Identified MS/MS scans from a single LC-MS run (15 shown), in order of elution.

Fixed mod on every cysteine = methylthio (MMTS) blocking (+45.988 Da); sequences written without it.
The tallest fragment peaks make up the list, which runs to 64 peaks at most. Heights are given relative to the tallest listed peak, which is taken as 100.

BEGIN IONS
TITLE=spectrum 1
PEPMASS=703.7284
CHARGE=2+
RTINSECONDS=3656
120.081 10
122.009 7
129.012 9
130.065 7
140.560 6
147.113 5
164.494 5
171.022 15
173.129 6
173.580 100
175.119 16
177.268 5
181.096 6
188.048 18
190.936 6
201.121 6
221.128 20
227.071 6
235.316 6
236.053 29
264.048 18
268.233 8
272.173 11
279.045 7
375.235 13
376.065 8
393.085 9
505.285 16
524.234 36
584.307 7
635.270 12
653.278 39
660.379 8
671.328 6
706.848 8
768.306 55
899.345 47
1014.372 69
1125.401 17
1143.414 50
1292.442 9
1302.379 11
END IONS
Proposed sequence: NCEDMDECSIR 99%
Modifications: only the fixed ones | Neutral mass: 1405.442 Da
Peak assignments: 175.119 -> y1, 236.053 -> a2, 264.048 -> b2, 375.235 -> y3, 376.065 -> b3-17, 524.234 -> y4, 635.270 -> y5-18, 653.278 -> y5, 768.306 -> y6, 899.345 -> y7, 1014.372 -> y8, 1125.401 -> y9-18, 1143.414 -> y9

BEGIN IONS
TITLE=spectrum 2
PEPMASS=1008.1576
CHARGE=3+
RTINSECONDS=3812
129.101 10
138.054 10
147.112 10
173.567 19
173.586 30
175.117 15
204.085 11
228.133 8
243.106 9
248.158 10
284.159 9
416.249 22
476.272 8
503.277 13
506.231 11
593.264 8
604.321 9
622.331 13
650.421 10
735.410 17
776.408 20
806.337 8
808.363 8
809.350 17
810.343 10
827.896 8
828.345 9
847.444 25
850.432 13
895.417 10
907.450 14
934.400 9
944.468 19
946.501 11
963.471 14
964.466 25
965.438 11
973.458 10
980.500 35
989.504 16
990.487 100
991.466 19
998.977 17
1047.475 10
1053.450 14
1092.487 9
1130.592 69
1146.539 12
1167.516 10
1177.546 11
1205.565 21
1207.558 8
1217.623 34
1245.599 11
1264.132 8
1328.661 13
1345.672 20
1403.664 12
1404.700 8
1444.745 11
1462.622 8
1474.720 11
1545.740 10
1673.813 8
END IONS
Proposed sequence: LSTPLQTNCTASESVVQSPSVATTASPATK 90%
Modifications: only the fixed ones | Neutral mass: 3021.451 Da
Peak assignments: 129.101 -> y1-18, 147.112 -> y1, 248.158 -> y2, 284.159 -> b3-18, 416.249 -> y4, 503.277 -> y5, 776.408 -> y8, 847.444 -> y9, 946.501 -> y10, 1130.592 -> y12, 1217.623 -> y13, 1328.661 -> y14-17, 1345.672 -> y14, 1444.745 -> y15

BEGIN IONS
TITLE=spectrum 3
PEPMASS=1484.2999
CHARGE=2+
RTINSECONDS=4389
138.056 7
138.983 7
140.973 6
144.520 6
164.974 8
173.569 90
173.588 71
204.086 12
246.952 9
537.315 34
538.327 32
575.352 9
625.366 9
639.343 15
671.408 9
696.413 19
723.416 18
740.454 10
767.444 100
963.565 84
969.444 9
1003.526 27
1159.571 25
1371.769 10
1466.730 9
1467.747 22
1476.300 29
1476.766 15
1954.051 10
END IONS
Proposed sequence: KPAAGLSAAPVPPAAAPLLDFSSDSVPPAPR 90%
Modifications: none | Neutral mass: 2966.585 Da
Peak assignments: 537.315 -> y5, 538.327 -> b6, 625.366 -> b7, 696.413 -> b8, 723.416 -> y7, 767.444 -> b9, 963.565 -> b11, 1159.571 -> y11

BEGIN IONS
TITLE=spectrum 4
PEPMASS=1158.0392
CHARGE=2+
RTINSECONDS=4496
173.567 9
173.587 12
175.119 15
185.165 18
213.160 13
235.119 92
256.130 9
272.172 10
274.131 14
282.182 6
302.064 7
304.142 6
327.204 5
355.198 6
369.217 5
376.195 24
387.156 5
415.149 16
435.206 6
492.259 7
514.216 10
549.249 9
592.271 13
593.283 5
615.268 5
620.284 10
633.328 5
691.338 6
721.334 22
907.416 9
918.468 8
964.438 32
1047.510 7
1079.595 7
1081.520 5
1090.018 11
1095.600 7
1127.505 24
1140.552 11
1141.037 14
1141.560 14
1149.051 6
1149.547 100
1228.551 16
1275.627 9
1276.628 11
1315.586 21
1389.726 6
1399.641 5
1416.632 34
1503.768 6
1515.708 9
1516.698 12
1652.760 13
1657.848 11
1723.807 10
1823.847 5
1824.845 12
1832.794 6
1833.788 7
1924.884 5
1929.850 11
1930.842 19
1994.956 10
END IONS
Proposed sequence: HPSAVTACNLDLENLVTDSNR 99%
Modifications: only the fixed ones | Neutral mass: 2314.064 Da
Peak assignments: 175.119 -> y1, 235.119 -> b2, 256.130 -> PSA internal, 304.142 -> b3-18, 327.204 -> NLV internal, 355.198 -> PSAV internal, 376.195 -> y3, 492.259 -> b5, 592.271 -> y5, 691.338 -> y6, 918.468 -> y8, 1047.510 -> y9, 1149.051 -> p-18(2+), 1275.627 -> y11, 1276.628 -> y11+i, 1723.807 -> b16, 1823.847 -> y16

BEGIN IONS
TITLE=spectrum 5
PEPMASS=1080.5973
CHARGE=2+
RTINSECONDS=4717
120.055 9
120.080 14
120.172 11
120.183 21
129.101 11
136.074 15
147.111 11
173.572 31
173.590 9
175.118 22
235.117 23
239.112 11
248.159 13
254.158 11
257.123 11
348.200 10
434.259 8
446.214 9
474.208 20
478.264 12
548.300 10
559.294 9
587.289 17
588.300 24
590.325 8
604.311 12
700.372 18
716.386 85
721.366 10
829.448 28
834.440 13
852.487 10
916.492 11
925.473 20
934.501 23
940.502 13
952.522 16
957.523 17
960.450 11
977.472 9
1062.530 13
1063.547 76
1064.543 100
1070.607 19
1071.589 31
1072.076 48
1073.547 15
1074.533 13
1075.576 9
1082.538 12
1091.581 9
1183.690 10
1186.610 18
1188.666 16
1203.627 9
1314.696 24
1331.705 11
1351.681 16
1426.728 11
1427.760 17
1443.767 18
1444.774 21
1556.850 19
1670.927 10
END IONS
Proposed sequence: QQPHLLEMLIQLPANSVTK 99%
Modifications: none | Neutral mass: 2159.180 Da
Peak assignments: 129.101 -> y1-18, 147.111 -> y1, 235.117 -> PH internal, 239.112 -> b2-18, 248.159 -> y2, 257.123 -> b2, 348.200 -> PHL internal, 434.259 -> y4, 474.208 -> b4-17, 548.300 -> y5, 587.289 -> b5-17, 590.325 -> PHLLE internal, 604.311 -> b5, 700.372 -> b6-17, 716.386 -> y7, 721.366 -> PHLLEM internal, 940.502 -> y9-17, 952.522 -> y17(2+), 957.523 -> y9, 960.450 -> b8-17, 977.472 -> b8, 1070.607 -> y10, 1071.589 -> p-18(2+), 1072.076 -> p-17(2+), 1073.547 -> b9-17, 1183.690 -> y11, 1186.610 -> b10-17, 1203.627 -> b10, 1314.696 -> b11-17, 1331.705 -> b11, 1426.728 -> y13-17, 1427.760 -> b12-17, 1443.767 -> y13, 1444.774 -> b12, 1556.850 -> y14

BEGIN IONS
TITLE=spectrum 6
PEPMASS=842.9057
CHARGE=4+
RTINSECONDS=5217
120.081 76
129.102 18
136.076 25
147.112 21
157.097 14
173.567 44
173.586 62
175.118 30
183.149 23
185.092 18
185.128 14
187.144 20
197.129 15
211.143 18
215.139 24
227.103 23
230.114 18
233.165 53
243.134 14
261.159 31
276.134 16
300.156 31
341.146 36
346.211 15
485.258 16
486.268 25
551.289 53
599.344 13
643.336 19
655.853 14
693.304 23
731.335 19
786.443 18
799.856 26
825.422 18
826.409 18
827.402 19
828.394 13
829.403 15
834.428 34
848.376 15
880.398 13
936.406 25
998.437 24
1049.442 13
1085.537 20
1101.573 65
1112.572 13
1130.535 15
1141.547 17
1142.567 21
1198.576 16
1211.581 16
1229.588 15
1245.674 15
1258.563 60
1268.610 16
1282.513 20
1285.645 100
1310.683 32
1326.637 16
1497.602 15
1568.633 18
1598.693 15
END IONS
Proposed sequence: FILDGWHEMEPENPLFQPSPSMNNLVAQK 90%
Modifications: none | Neutral mass: 3367.594 Da
Peak assignments: 120.081 -> F immonium, 129.102 -> y1-18, 147.112 -> y1, 233.165 -> a2, 261.159 -> b2, 341.146 -> PEN internal, 346.211 -> y3, 486.268 -> PLFQ internal, 551.289 -> y10(2+), 643.336 -> y12(2+), 786.443 -> y7, 799.856 -> b13(2+), 848.376 -> b14(2+), 1101.573 -> y10, 1258.563 -> b10, 1268.610 -> y12-17, 1285.645 -> y12, 1598.693 -> b13

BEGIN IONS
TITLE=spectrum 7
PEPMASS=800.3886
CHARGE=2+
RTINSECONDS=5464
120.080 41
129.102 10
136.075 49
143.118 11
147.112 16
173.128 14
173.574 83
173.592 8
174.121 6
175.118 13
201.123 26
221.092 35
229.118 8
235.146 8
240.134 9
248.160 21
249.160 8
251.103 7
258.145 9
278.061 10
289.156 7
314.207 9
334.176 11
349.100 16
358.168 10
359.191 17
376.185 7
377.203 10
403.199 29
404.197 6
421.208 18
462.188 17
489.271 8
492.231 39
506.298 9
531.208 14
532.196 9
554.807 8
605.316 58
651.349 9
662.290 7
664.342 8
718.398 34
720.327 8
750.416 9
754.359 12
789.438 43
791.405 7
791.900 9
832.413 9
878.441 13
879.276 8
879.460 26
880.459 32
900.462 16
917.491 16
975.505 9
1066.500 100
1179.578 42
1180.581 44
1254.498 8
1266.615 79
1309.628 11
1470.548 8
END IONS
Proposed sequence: YGISLCQAILDETK 99%
Modifications: only the fixed ones | Neutral mass: 1598.763 Da
Peak assignments: 129.102 -> y1-18, 136.075 -> Y immonium, 147.112 -> y1, 173.128 -> IS-28 internal, 201.123 -> IS internal, 221.092 -> b2, 229.118 -> LD internal, 240.134 -> GIS-18 internal, 248.160 -> y2, 258.145 -> GIS internal, 278.061 -> CQ internal, 314.207 -> ISL internal, 334.176 -> b3, 349.100 -> CQA internal, 359.191 -> y3-18, 377.203 -> y3, 403.199 -> b4-18, 421.208 -> b4, 492.231 -> y4, 605.316 -> y5, 718.398 -> y6, 789.438 -> y7, 900.462 -> y8-17, 917.491 -> y8, 1066.500 -> y9, 1179.578 -> y10, 1180.581 -> y10+i, 1266.615 -> y11

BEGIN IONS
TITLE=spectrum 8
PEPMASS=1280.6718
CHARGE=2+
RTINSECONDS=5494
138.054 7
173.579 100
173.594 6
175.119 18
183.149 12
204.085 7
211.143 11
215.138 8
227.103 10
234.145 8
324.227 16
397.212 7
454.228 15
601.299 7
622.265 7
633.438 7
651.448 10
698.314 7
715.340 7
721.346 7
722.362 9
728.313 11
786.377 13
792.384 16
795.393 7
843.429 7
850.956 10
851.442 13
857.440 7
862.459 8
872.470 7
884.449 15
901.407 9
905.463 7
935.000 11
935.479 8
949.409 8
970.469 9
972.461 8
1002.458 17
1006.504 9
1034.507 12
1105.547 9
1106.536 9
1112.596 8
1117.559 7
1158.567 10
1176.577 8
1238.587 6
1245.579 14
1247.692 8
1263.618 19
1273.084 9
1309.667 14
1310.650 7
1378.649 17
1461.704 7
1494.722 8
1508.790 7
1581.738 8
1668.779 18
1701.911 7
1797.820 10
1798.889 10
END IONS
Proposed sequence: TLLPLLLESSTESAAEISSNSLER 90%
Modifications: none | Neutral mass: 2559.329 Da
Peak assignments: 175.119 -> y1, 215.138 -> b2, 601.299 -> y5-17, 633.438 -> b6-18, 651.448 -> b6, 792.384 -> y7, 905.463 -> y8, 1034.507 -> y9, 1105.547 -> y10, 1158.567 -> y11-18, 1176.577 -> y11, 1263.618 -> y12

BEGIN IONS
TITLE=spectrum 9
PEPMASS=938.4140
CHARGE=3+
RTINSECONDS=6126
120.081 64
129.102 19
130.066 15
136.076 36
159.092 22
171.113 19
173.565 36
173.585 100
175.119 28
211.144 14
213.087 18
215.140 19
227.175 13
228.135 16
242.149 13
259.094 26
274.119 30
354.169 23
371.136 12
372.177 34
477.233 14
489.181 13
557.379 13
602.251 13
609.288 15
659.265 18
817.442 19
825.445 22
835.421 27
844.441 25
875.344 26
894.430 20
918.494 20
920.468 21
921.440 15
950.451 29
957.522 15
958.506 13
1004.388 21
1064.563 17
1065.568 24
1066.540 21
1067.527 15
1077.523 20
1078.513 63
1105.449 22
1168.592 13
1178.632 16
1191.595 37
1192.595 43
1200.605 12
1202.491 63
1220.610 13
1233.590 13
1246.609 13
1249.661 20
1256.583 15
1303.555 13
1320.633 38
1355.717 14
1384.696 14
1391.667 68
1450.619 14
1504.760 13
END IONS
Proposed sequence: DWSFYILAHTEFTPTETDTYACR 90%
Modifications: only the fixed ones | Neutral mass: 2812.220 Da
Peak assignments: 120.081 -> F immonium, 136.076 -> Y immonium, 159.092 -> W immonium, 175.119 -> y1, 274.119 -> a2, 371.136 -> b3-18, 659.265 -> y5, 875.344 -> y7, 1004.388 -> y8, 1105.449 -> y9, 1202.491 -> y10, 1256.583 -> y21(2+), 1303.555 -> y11, 1450.619 -> y12

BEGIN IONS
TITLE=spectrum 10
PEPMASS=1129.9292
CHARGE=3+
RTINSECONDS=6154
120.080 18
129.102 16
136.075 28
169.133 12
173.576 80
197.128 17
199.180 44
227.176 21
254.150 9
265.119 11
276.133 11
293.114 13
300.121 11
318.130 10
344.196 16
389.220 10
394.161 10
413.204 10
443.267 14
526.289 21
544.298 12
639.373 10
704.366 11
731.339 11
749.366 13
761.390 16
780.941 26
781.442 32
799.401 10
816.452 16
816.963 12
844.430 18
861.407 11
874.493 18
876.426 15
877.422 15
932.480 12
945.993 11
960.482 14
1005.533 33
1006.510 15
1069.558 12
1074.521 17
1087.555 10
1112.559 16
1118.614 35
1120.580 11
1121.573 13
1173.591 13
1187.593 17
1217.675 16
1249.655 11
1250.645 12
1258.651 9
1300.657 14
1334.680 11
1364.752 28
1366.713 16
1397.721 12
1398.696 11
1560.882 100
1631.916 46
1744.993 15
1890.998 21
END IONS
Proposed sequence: IITESLNTSQYTYEIAPVFVLMEEEVLKK 90%
Modifications: none | Neutral mass: 3386.766 Da
Peak assignments: 120.080 -> F immonium, 129.102 -> y1-18, 136.075 -> Y immonium, 169.133 -> PV-28 internal, 197.128 -> PV internal, 199.180 -> a2, 227.176 -> b2, 265.119 -> YT internal, 293.114 -> YE internal, 300.121 -> TES-18 internal, 318.130 -> TES internal, 344.196 -> PVF internal, 394.161 -> TYE internal, 443.267 -> PVFV internal, 526.289 -> b5-18, 544.298 -> b5, 639.373 -> b6-18, 780.941 -> y13(2+), 781.442 -> y13(2+)+i, 816.452 -> y14(2+), 874.493 -> y7, 1005.533 -> y8, 1069.558 -> y18(2+), 1087.555 -> b10, 1118.614 -> y9, 1217.675 -> y10, 1249.655 -> y21-18(2+), 1250.645 -> b11, 1258.651 -> y21(2+), 1300.657 -> y22-17(2+), 1364.752 -> y11, 1560.882 -> y13, 1631.916 -> y14, 1744.993 -> y15

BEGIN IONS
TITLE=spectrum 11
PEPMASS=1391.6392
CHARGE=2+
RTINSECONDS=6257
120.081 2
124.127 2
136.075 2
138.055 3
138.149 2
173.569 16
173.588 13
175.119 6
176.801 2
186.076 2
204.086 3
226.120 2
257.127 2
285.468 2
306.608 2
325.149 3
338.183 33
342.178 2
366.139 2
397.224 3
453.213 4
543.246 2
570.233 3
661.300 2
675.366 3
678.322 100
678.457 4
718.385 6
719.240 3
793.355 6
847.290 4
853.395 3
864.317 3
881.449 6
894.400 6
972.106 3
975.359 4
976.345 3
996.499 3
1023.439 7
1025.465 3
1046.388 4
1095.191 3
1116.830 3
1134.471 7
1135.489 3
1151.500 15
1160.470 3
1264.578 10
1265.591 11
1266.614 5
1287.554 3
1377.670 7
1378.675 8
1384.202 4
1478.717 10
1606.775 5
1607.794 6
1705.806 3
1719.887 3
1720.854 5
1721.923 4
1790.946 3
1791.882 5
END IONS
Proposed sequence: GNLGMNCQQALQTLIQETDPGADYR 90%
Modifications: only the fixed ones | Neutral mass: 2781.264 Da
Peak assignments: 136.075 -> Y immonium, 175.119 -> y1, 226.120 -> PGA internal, 257.127 -> QQ internal, 325.149 -> b4-17, 338.183 -> y2, 342.178 -> b4, 453.213 -> y3, 570.233 -> b6-17, 661.300 -> y6-17, 678.322 -> y6, 719.240 -> b7-17, 793.355 -> y7, 847.290 -> b8-17, 864.317 -> b8, 894.400 -> y8, 975.359 -> b9-17, 1023.439 -> y9, 1046.388 -> b10-17, 1134.471 -> y10-17, 1151.500 -> y10, 1264.578 -> y11, 1265.591 -> y11+i, 1377.670 -> y12, 1378.675 -> y12+i, 1478.717 -> y13, 1606.775 -> y14

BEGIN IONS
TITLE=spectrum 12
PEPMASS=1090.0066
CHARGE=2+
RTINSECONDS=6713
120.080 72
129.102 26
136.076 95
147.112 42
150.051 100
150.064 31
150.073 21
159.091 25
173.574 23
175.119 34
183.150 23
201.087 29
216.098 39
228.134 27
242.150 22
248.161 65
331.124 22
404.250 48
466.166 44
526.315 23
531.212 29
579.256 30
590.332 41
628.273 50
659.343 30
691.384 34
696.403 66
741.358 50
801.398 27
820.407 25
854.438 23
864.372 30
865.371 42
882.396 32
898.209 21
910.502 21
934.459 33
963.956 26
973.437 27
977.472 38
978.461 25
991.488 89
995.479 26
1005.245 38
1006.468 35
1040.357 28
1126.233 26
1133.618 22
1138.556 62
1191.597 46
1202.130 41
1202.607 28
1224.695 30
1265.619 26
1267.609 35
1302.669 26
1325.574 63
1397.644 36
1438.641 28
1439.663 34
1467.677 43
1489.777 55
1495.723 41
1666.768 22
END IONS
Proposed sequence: DIFHDLIACVTMDNLQER 90%
Modifications: only the fixed ones | Neutral mass: 2177.999 Da
Peak assignments: 120.080 -> F immonium, 175.119 -> y1, 628.273 -> b5, 659.343 -> y5, 741.358 -> b6, 854.438 -> b7, 1006.468 -> y8, 1325.574 -> y11, 1438.641 -> y12, 1666.768 -> y14
Probably mixed in: SGTIFDNFLITNDEAYAEEFGNETWGVTK, charge 3, m/z 1090.17; its peaks: 147.112 -> y1, 248.161 -> y2, 404.250 -> y4, 590.332 -> y5, 882.396 -> b8, 934.459 -> y8, 991.488 -> y9, 995.479 -> b9, 1138.556 -> y10, 1467.677 -> y13

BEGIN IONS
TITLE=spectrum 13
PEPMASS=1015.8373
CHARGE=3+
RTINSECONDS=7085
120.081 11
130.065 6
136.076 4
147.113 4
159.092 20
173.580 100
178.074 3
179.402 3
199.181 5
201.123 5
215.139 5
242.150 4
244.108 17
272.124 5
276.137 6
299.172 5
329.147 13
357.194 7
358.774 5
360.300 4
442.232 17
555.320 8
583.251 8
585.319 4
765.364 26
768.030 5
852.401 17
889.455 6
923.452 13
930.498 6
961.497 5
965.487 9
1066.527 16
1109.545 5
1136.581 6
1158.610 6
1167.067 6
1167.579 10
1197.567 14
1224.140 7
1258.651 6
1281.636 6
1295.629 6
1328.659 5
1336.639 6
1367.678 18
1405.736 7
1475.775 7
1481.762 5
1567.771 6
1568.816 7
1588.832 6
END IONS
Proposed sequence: WGLQDIDTIIDHASIGIMTLSPFDQMK 90%
Modifications: none | Neutral mass: 3044.490 Da
Peak assignments: 120.081 -> F immonium, 147.113 -> y1, 159.092 -> W immonium, 244.108 -> b2, 299.172 -> GLQ internal, 357.194 -> b3, 583.251 -> b5-17, 765.364 -> y6, 852.401 -> y7, 965.487 -> y8, 1066.527 -> y9, 1167.067 -> y21(2+), 1197.567 -> y10, 1336.639 -> y24-17(2+), 1367.678 -> y12, 1567.771 -> y14

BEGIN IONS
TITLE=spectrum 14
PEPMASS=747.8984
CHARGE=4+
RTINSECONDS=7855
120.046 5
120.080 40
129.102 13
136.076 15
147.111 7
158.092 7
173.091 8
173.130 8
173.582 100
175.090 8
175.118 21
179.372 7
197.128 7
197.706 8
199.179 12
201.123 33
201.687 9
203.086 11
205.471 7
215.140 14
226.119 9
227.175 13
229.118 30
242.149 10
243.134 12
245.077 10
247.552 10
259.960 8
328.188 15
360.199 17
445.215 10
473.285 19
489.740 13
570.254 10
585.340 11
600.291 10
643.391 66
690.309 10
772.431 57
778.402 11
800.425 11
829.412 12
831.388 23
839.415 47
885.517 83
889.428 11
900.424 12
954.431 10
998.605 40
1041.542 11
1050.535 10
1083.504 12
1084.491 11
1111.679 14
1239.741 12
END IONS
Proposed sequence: MAAAFNTTVAALEDELTQLILEGLINAR 90%
Modifications: none | Neutral mass: 2987.564 Da
Peak assignments: 120.080 -> F immonium, 158.092 -> y1-17, 173.130 -> TV-28 internal, 175.090 -> a2, 175.118 -> y1, 197.128 -> LT-18 internal, 199.179 -> LI-28 internal, 201.123 -> TV internal, 203.086 -> b2, 215.140 -> LT internal, 227.175 -> LI internal, 242.149 -> QL internal, 243.134 -> LE internal, 245.077 -> ED internal, 360.199 -> y3, 473.285 -> y4, 643.391 -> y6, 772.431 -> y7, 885.517 -> y8, 889.428 -> b9-18, 998.605 -> y9, 1111.679 -> y10, 1239.741 -> y11

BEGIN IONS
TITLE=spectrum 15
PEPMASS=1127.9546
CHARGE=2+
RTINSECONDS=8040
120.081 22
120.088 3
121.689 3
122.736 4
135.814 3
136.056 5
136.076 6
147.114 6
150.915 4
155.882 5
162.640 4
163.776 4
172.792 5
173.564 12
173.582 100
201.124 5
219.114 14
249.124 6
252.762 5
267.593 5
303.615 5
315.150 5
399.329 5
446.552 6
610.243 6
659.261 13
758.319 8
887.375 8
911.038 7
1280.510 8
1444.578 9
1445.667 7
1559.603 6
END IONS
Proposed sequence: FAFTTEDYDMFEVCFESK 90%
Modifications: only the fixed ones | Neutral mass: 2253.895 Da
Peak assignments: 120.081 -> F immonium, 136.076 -> Y immonium, 147.114 -> y1, 219.114 -> b2, 659.261 -> y5, 758.319 -> y6, 887.375 -> y7, 1280.510 -> y10

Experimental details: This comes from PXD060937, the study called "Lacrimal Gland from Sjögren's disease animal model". Material from Mus musculus was analysed. Lacrimal glands lysed in 8 M urea buffer, sonicated; 200 µg protein digested with trypsin/Lys-C on S-Trap; nanoLC (C18, 120 min gradient) on Orbitrap Fusion, DDA top-20 HCD, label-free quantitation. Proteins were subjected to digestion with trypsin. Measured on Orbitrap Fusion ETD (HCD).